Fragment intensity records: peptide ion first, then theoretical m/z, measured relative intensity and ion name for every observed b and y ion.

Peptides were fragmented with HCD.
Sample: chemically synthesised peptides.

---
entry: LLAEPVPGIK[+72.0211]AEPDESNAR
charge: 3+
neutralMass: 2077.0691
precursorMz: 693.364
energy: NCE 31
peaks:
- [175.119, 14, "y1"]
- [227.175, 12, "b2"]
- [298.213, 5, "b3"]
- [346.154, 1, "y6²⁺"]
- [360.199, 1, "y3"]
- [394.680, 6, "y7²⁺"]
- [427.255, 2, "b4"]
- [447.231, 5, "y4"]
- [524.308, 1, "b5"]
- [545.829, 1, "b10²⁺"]
- [576.274, 9, "y5"]
- [594.778, 1, "y10²⁺"]
- [623.376, 6, "b6"]
- [691.301, 5, "y6"]
- [694.395, 100, "b13²⁺"]
- [728.357, 12, "y13²⁺"]
- [777.451, 3, "b8"]
- [788.353, 31, "y7"]
- [826.418, 1, "y15²⁺"]
- [890.535, 1, "b9"]
- [917.396, 8, "y8"]
- [988.433, 10, "y9"]
- [1188.549, 3, "y10"]
- [1358.655, 1, "y12"]
- [1455.707, 1, "y13"]

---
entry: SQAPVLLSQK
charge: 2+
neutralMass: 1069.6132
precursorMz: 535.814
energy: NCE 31
peaks:
- [147.113, 17, "y1"]
- [216.098, 100, "b2"]
- [275.171, 2, "y2"]
- [287.135, 29, "b3"]
- [362.203, 15, "y3"]
- [384.188, 2, "b4"]
- [392.750, 14, "y7²⁺"]
- [428.269, 3, "y8²⁺"]
- [475.287, 11, "y4"]
- [588.372, 16, "y5"]
- [596.340, 1, "b6"]
- [687.440, 7, "y6"]
- [709.424, 4, "b7"]
- [784.493, 73, "y7"]
- [855.530, 39, "y8"]

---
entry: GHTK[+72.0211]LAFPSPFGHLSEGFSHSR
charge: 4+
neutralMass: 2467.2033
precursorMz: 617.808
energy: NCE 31
peaks:
- [166.089, 30, "b4³⁺"]
- [175.119, 100, "y1"]
- [195.088, 23, "b2"]
- [200.109, 11, "y3²⁺"]
- [243.625, 3, "y4²⁺"]
- [248.629, 1, "b4²⁺"]
- [262.151, 11, "y2"]
- [296.135, 4, "b3"]
- [305.171, 21, "b5²⁺"]
- [317.159, 5, "y5²⁺"]
- [340.690, 11, "b6²⁺"]
- [345.670, 5, "y6²⁺"]
- [399.210, 1, "y3"]
- [410.191, 6, "y7²⁺"]
- [414.224, 14, "b7²⁺"]
- [454.218, 17, "y12³⁺"]
- [462.751, 4, "b8²⁺"]
- [486.242, 7, "y4"]
- [486.569, 21, "y13³⁺"]
- [496.251, 37, "b4"]
- [547.930, 21, "y15³⁺"]
- [578.778, 19, "y10²⁺"]
- [607.289, 5, "y11²⁺"]
- [609.336, 55, "b5"]
- [628.327, 9, "b11²⁺"]
- [633.310, 10, "y5"]
- [680.373, 58, "b6"]
- [680.823, 18, "y12²⁺"]
- [690.332, 25, "y6"]
- [725.367, 2, "b13²⁺"]
- [729.350, 90, "y13²⁺"]
- [772.866, 38, "y14²⁺"]
- [781.909, 15, "b14²⁺"]
- [819.374, 27, "y7"]
- [821.392, 44, "y15²⁺"]
- [827.441, 34, "b7"]
- [894.926, 18, "y16²⁺"]
- [906.406, 39, "y8"]
- [918.457, 15, "b17²⁺"]
- [1011.526, 3, "b9"]
- [1019.490, 30, "y9"]
- [1035.508, 1, "b19²⁺"]
- [1156.549, 12, "y10"]
- [1213.571, 4, "y11"]
- [1360.639, 5, "y12"]

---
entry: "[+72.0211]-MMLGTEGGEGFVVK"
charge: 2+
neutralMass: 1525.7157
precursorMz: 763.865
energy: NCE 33
peaks:
- [147.113, 23, "y1"]
- [246.181, 27, "y2"]
- [345.250, 18, "y3"]
- [492.318, 8, "y4"]
- [549.340, 28, "y5"]
- [662.334, 1, "y13²⁺"]
- [678.382, 6, "y6"]
- [735.305, 5, "b6"]
- [735.404, 12, "y7"]
- [792.425, 54, "y8"]
- [921.468, 31, "y9"]
- [1022.515, 27, "y10"]
- [1079.537, 100, "y11"]
- [1192.621, 26, "y12"]

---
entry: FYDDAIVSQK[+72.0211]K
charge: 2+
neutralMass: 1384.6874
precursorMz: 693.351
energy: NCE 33
peaks:
- [147.113, 21, "y1"]
- [311.139, 22, "b2"]
- [347.229, 59, "y2"]
- [426.166, 15, "b3"]
- [475.287, 14, "y3"]
- [541.193, 11, "b4"]
- [562.320, 99, "y4"]
- [612.230, 14, "b5"]
- [661.388, 100, "y5"]
- [725.314, 3, "b6"]
- [774.472, 43, "y6"]
- [845.509, 31, "y7"]
- [960.536, 31, "y8"]
- [1075.563, 93, "y9"]
- [1238.626, 16, "y10"]

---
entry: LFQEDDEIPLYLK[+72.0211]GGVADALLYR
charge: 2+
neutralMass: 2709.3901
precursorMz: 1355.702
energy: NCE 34
peaks:
- [175.119, 20, "y1"]
- [261.160, 10, "b2"]
- [338.182, 9, "y2"]
- [389.218, 8, "b3"]
- [635.388, 34, "y5"]
- [821.452, 13, "y7"]
- [877.357, 11, "b7"]
- [977.541, 13, "y9"]
- [1034.563, 35, "y10"]
- [1234.679, 28, "y11"]
- [1347.763, 27, "y12"]
- [1510.826, 16, "y13"]
- [1720.963, 100, "y15"]

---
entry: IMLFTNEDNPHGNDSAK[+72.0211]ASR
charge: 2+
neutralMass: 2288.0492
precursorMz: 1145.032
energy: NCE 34
peaks:
- [175.119, 11, "y1"]
- [245.132, 65, "b2"]
- [262.151, 10, "y2"]
- [333.188, 11, "y3"]
- [358.216, 27, "b3"]
- [533.304, 13, "y4"]
- [557.765, 11, "y10²⁺"]
- [604.341, 6, "y5"]
- [606.292, 7, "y11²⁺"]
- [691.373, 47, "y6"]
- [806.400, 12, "y7"]
- [842.370, 5, "y15²⁺"]
- [892.893, 6, "y16²⁺"]
- [920.443, 13, "y8"]
- [966.428, 8, "y17²⁺"]
- [977.465, 72, "y9"]
- [1014.460, 5, "b18²⁺"]
- [1022.970, 7, "y18²⁺"]
- [1088.490, 6, "y19²⁺"]
- [1114.524, 30, "y10"]
- [1211.576, 100, "y11"]
- [1312.599, 4, "b11"]
- [1325.619, 31, "y12"]
- [1440.646, 21, "y13"]
- [1569.689, 9, "y14"]
- [1683.732, 9, "y15"]
- [1784.779, 17, "y16"]
- [1931.848, 4, "y17"]

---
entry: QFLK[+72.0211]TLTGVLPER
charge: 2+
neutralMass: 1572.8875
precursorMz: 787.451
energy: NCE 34
peaks:
- [175.119, 30, "y1"]
- [276.134, 21, "b2"]
- [304.162, 2, "y2"]
- [389.218, 24, "b3"]
- [401.214, 43, "y3"]
- [514.298, 23, "y4"]
- [589.334, 2, "b4"]
- [613.367, 6, "y5"]
- [670.388, 37, "y6"]
- [771.436, 59, "y7"]
- [884.520, 48, "y8"]
- [985.568, 100, "y9"]
- [1185.684, 48, "y10"]
- [1298.768, 36, "y11"]
- [1445.836, 3, "y12"]

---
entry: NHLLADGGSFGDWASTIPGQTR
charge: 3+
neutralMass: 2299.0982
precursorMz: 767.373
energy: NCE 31
peaks:
- [175.119, 37, "y1"]
- [252.109, 11, "b2"]
- [279.653, 15, "y5²⁺"]
- [361.185, 2, "b7²⁺"]
- [365.193, 13, "b3"]
- [433.212, 3, "b9²⁺"]
- [461.247, 4, "y4"]
- [478.277, 15, "b4"]
- [558.299, 100, "y5"]
- [558.793, 18, "y10²⁺"]
- [616.307, 2, "y11²⁺"]
- [644.818, 35, "y12²⁺"]
- [664.341, 4, "b6"]
- [671.383, 15, "y6"]
- [685.810, 3, "b13²⁺"]
- [721.328, 3, "b14²⁺"]
- [721.363, 3, "b7"]
- [772.431, 19, "y7"]
- [790.379, 7, "y15²⁺"]
- [818.889, 2, "y16²⁺"]
- [859.463, 37, "y8"]
- [865.416, 9, "b9"]
- [930.500, 18, "y9"]
- [1012.485, 3, "b10"]
- [1116.580, 3, "y10"]
- [1184.533, 15, "b12"]
- [1288.628, 1, "y12"]

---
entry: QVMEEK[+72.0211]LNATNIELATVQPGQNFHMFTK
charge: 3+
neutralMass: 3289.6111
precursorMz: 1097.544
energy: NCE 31
peaks:
- [147.113, 7, "y1"]
- [228.134, 59, "b2"]
- [248.160, 6, "y2"]
- [359.175, 15, "b3"]
- [395.229, 15, "y3"]
- [488.217, 3, "b4"]
- [522.755, 9, "b8²⁺"]
- [555.263, 10, "y9²⁺"]
- [603.790, 37, "y10²⁺"]
- [663.328, 10, "y5"]
- [665.819, 12, "b11²⁺"]
- [667.819, 4, "y11²⁺"]
- [717.353, 2, "y12²⁺"]
- [722.361, 6, "b12²⁺"]
- [786.882, 3, "b13²⁺"]
- [803.396, 4, "y14²⁺"]
- [810.397, 8, "y6"]
- [817.376, 14, "b6"]
- [859.938, 7, "y15²⁺"]
- [924.440, 8, "y7"]
- [929.467, 11, "b16²⁺"]
- [981.001, 20, "y17²⁺"]
- [1044.503, 1, "b8"]
- [1088.546, 14, "y19²⁺"]
- [1091.557, 20, "b19²⁺"]
- [1109.520, 11, "y9"]
- [1115.540, 10, "b9"]
- [1124.065, 5, "y20²⁺"]
- [1206.572, 100, "y10"]
- [1216.588, 5, "b10"]
- [1330.631, 7, "b11"]
- [1334.631, 17, "y11"]
- [1433.699, 7, "y12"]
- [1443.715, 2, "b12"]
- [1466.729, 6, "y25²⁺"]
- [1534.747, 19, "y13"]
- [1572.757, 2, "b13"]
- [1572.760, 2, "b27²⁺"]
- [1605.784, 3, "y14"]
- [1847.911, 9, "y16"]

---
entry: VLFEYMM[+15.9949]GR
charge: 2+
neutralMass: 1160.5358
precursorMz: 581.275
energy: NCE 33
peaks:
- [175.119, 39, "y1"]
- [213.160, 71, "b2"]
- [232.140, 8, "y2"]
- [379.176, 8, "y3"]
- [510.216, 17, "y4"]
- [673.280, 77, "y5"]
- [802.322, 51, "y6"]
- [949.391, 100, "y7"]
- [1062.475, 11, "y8"]